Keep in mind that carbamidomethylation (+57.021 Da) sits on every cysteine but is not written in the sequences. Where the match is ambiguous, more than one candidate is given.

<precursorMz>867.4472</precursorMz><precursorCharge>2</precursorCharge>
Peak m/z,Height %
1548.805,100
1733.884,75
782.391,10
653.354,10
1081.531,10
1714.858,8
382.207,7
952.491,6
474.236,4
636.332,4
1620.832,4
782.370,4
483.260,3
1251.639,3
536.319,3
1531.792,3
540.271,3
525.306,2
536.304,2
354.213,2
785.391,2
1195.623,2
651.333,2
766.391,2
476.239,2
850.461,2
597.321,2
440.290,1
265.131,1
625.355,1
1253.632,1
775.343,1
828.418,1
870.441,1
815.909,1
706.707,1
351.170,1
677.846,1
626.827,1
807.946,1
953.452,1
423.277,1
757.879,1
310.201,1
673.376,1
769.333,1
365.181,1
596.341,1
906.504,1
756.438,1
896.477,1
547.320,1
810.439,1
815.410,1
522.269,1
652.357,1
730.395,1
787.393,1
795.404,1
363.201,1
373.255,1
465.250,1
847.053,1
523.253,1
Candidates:
- NAPVTGIEGLMDYVVR (prob. 99%)
Elemental formula: C76H124N20O24S
Precursor mass error: -1.1 ppm
Order not fixed by the main ion series: P3-V4, G9-L10, M11-D12, V14-R16
Assignments: y3 (373.255), y4 (536.319), y9 (1081.531), y11 (1251.639), y14 (1548.805), y15²⁺ (810.439), b4 (382.207), b5 (483.260), b6 (540.271), b7 (653.354), b8 (782.391), b10 (952.491), y14-NH3 (1531.792), y14-NH3²⁺ (766.391), b3-H2O (265.131), b4-NH3 (365.181), b5-H2O (465.250), b6-H2O (522.269), b6-NH3 (523.253), b7-NH3 (636.332), a4 (354.213), prec (1733.884), PVTGIE internal (597.321)

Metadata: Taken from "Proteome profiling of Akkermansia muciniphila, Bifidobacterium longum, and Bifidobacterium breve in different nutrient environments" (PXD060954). Sample from Akkermansia muciniphila ATCC BAA-835. Proteolysis was carried out with trypsin. These spectra were measured on timsTOF Pro.